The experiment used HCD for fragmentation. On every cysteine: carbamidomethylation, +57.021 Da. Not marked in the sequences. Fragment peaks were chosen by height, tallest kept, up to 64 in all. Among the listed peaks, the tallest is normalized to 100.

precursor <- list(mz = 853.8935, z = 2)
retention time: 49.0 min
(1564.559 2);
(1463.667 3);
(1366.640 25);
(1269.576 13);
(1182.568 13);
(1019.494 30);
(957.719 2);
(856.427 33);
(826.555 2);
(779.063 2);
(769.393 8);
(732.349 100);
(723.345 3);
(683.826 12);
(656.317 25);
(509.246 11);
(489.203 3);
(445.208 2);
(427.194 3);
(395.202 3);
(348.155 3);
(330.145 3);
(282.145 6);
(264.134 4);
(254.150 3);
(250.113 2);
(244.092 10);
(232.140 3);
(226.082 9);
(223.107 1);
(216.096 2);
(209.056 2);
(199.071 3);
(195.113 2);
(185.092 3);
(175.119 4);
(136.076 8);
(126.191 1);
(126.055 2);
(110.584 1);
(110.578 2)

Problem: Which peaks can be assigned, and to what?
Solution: y1 +R = 175.119, y2 +G = 232.140, y3 +Y = 395.202, y4 +N = 509.246, y5 +F = 656.317, y6 +I = 769.393, y7 +S = 856.427, y8 +Y = 1019.494, y9 +Y = 1182.568, y10 +S = 1269.576, y11 +P = 1366.640, y11²⁺ = 683.826, y12 +P = 1463.667, y12²⁺ = 732.349, b2 +EN = 244.092, y12-H2O²⁺ = 723.345, b2-H2O = 226.082, a2 = 216.096, internal PS = 185.092, internal PP = 195.113, internal PPS-H2O = 264.134, internal PPS = 282.145, internal PSY-H2O = 330.145, internal PSY = 348.155, internal PPSY = 445.208, imm Y = 136.076

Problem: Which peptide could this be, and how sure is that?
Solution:
1. ENPPSYYSIFNYGR - 99%